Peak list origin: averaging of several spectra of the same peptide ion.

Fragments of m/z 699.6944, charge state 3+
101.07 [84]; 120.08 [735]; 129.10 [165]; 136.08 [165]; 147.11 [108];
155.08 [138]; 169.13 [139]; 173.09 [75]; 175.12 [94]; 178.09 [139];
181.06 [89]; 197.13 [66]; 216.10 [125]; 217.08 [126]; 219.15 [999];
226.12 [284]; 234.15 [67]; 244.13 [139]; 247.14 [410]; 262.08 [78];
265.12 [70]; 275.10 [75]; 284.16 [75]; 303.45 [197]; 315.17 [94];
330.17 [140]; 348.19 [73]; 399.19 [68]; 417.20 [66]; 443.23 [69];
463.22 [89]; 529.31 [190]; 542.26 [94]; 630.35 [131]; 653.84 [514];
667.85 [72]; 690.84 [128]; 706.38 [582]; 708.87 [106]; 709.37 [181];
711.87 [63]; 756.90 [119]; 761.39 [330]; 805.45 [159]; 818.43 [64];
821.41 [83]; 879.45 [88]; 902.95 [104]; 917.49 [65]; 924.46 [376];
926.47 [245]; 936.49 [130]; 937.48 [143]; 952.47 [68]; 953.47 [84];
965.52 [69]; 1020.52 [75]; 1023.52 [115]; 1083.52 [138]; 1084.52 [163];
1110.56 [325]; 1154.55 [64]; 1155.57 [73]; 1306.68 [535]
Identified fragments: 219.15 is a2; 120.08 is immonium F; 1306.68 is y11; 653.84 is y11++; 247.14 is b2; 924.46 is y7; 761.39 is y6; 1110.56 is y9; 226.12 is int. QP; 529.31 is y4; 709.37 is y12-NH3++; 136.08 is immonium Y; 330.17 is int. TDL; 169.13 is int. PV-CO; 630.35 is y5; 217.08 is int. TD; 216.10 is int. SQ; 1023.52 is y8; 708.87 is y12-H2O++; 175.12 is y1; 463.22 is b4; 101.07 is immonium Q; 953.47 is b17-NH3++; 284.16 is int. PVS; 348.19 is b3; 197.13 is int. PV; 417.20 is int. TDLS
Candidate: FVTDLSQPVSVYMTPKER
P(correct): 0.99
Modifications: none
Formula: C94H149N23O29S
Calculated mass: 2096.0612 Da
Matched intensity: 60%
Backbone bonds with an ion: 11 of 17
Residues whose order the peaks leave open: F1-V2, L5-Q7, P8-V9, P15-E17

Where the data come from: The sample material stems from Escherichia coli. Fragmentation used: HCD.